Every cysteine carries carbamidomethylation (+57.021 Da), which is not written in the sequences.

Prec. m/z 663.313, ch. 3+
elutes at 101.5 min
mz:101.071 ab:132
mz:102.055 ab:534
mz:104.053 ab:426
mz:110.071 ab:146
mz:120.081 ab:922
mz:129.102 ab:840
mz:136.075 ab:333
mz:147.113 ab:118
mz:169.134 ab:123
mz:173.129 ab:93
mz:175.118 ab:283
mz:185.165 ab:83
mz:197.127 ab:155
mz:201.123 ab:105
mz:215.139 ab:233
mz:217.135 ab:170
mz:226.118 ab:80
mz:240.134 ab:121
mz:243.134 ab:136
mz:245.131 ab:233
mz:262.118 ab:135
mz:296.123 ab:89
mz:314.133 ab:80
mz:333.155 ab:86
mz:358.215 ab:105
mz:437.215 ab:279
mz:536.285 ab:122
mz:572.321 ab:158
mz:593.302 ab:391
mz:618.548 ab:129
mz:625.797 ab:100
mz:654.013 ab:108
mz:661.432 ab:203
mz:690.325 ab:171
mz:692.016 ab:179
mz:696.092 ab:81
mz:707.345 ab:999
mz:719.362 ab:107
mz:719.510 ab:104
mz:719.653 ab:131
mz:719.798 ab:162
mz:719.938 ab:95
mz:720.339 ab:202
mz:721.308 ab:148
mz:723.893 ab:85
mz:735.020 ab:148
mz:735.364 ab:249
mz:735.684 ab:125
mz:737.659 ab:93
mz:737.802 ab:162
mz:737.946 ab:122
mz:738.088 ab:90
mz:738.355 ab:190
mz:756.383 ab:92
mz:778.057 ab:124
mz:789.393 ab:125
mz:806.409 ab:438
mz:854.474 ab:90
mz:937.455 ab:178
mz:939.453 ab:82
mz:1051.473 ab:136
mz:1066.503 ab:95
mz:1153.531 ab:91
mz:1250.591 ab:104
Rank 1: ELAFNYPSEMVNGVFDR
Assignment confidence: 99%
Elemental formula: C89H130N22O28S | Matched intensity: 56% | Bond coverage: 11 of 16 | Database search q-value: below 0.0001
Marked peaks: 102.055 -> a1, 104.053 -> imm. M, 120.081 -> imm. F, 136.075 -> imm. Y, 175.118 -> y1, 215.139 -> a2, 243.134 -> b2, 262.118 -> int. FN, 296.123 -> int. PSE-H2O, 314.133 -> int. PSE, 333.155 -> int. AFN, 437.215 -> y3, 536.285 -> y4, 593.302 -> y5, 625.797 -> y11++, 690.325 -> y6-NH3, 707.345 -> y6, 720.339 -> b6-H2O, 721.308 -> b6-NH3, 738.355 -> b6, 789.393 -> y7-NH3, 806.409 -> y7, 937.455 -> y8, 1051.473 -> b9, 1066.503 -> y9, 1153.531 -> y10, 1250.591 -> y11

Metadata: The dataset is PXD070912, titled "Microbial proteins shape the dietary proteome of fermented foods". The sample: material: tempeh; extract: SDS lysate, S-Trap tryptic peptides. Enzyme: trypsin. Acquired on Orbitrap Exploris 480 with HCD.